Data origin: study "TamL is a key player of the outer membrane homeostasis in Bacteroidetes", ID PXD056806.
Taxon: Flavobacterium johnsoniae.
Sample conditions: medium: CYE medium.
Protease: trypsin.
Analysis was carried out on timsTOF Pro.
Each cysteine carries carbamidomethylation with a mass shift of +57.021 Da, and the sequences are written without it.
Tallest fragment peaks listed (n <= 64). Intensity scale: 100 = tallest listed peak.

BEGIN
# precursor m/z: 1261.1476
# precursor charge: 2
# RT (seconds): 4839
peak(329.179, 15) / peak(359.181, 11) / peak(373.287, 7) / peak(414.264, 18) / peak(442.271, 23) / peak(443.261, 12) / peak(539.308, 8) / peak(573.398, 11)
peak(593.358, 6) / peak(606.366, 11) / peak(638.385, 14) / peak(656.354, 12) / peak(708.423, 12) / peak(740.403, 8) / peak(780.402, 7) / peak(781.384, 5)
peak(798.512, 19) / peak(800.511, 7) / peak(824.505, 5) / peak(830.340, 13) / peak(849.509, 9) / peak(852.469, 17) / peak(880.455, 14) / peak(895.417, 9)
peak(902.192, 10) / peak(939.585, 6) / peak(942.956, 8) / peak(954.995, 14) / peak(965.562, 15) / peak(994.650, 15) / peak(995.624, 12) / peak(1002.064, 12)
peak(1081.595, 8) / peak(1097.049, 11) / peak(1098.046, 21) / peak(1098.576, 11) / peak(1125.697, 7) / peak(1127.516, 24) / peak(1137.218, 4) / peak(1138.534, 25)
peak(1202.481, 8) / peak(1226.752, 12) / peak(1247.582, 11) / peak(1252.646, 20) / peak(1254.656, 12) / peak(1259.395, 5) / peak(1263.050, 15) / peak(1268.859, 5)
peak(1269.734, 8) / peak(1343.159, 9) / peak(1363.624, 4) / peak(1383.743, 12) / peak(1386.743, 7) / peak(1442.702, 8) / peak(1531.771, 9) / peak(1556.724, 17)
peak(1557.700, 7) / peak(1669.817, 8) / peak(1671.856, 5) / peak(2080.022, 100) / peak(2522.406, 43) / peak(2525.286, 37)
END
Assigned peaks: 780.402 y6, 895.417 y7 +D, 1138.534 y10 +GSV, 1556.724 y14, 1669.817 y15 +I, 2080.022 y19, 1097.049 y20++ +I, 329.179 b3 +ISQ, 442.271 b4 +I, 539.308 b5 +P, 638.385 b6 +V, 852.469 b8 +VD, 965.562 b9 +I, 1383.743 b13, 1252.646 prec-NH3++
Interpretation: ISQIPVVDIN(deam)GFVGSVDETDLFR [80%]
Measured neutral mass: 2520.281 Da